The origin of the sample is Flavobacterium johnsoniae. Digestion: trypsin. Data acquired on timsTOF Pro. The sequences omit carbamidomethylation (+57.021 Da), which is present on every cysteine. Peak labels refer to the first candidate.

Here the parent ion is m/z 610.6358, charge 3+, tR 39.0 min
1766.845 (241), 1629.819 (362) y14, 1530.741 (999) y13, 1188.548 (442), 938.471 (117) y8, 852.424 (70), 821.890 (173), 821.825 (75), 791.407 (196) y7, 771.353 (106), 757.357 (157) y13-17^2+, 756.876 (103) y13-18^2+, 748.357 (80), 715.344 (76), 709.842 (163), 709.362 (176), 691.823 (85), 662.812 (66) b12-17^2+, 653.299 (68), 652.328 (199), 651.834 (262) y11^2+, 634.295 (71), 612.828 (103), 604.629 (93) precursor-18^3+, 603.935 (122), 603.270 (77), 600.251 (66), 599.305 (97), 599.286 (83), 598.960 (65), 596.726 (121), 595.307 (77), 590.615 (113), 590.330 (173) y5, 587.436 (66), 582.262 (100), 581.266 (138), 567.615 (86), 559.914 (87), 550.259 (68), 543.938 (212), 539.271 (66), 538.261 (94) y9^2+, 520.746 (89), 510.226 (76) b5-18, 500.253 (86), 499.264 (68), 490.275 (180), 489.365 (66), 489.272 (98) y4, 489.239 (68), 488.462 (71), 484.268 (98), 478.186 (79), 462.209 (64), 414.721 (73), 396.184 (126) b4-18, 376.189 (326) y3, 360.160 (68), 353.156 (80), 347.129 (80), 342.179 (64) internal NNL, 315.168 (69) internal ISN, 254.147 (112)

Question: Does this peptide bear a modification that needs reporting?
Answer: No reportable modification.

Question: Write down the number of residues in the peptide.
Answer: 16 residues long.

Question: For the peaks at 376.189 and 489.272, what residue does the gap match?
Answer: Here the gap is 113.083, a match for leucine or isoleucine (L/I) with its residue mass of 113.084.

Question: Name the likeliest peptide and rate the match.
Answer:
#1 EAVNNLNHFSNTISNR (confidence 99%)

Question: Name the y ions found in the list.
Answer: y3, y4, y5, y7, y8, y9, y11, y13 and y14.

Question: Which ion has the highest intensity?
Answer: At m/z 1530.741: y13, corresponding to the last 13 residues (NNLNHFSNTISNR), charge 1+.

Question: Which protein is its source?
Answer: PD-(D/E)XK nuclease superfamily protein (SAMN05444388_109119, A0A1M5S4E6), residues 191 to 206; the same sequence is also encoded elsewhere (other genes: 1).

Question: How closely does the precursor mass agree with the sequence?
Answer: The calculated value is m/z 610.6345, and the resulting error is +2.2 ppm.